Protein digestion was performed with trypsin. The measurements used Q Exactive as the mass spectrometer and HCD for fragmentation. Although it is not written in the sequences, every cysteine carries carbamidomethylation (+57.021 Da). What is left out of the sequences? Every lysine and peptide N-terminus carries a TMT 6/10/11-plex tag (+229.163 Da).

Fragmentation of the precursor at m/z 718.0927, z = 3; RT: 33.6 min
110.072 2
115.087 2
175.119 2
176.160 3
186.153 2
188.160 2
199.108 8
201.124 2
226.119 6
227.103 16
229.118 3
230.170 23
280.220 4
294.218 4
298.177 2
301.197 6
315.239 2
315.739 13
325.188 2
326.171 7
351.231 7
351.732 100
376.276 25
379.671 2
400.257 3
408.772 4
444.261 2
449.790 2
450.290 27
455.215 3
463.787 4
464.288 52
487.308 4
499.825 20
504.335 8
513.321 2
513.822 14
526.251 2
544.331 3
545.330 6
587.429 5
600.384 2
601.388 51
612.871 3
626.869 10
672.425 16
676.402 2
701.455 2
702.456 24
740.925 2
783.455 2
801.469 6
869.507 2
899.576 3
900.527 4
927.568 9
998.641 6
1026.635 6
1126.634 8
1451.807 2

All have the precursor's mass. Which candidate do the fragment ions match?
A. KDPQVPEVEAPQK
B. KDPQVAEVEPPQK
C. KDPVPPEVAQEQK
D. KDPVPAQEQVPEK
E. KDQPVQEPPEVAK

Option A. b and y ions matched in the spectrum: 19 for A, 15 for B, 8 for C, 8 for D and 10 for E.

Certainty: confident, 99%
Interpreted peaks:
y1	376.276
y2	504.335
y3	601.388
y3++	301.197
y4	672.425
y5	801.469
y8	1126.634
b1	587.429
b1++	294.218
b2	702.456
b2++	351.732
b3++	400.257
b4	927.568
b4++	464.288
b5	1026.635
b5++	513.822
b7++	626.869
b8++	676.402
b9++	740.925
y2-NH3	487.308
y5-H2O	783.455
a4	899.576
a5	998.641
internal-PE-CO	199.108
internal-EV-CO	201.124
internal-PQ	226.119
internal-PE	227.103
internal-EV	229.118
internal-PQV	325.188
internal-VPE	326.171
internal-PEVE	455.215
internal-PEVEA	526.251
whole tag	230.170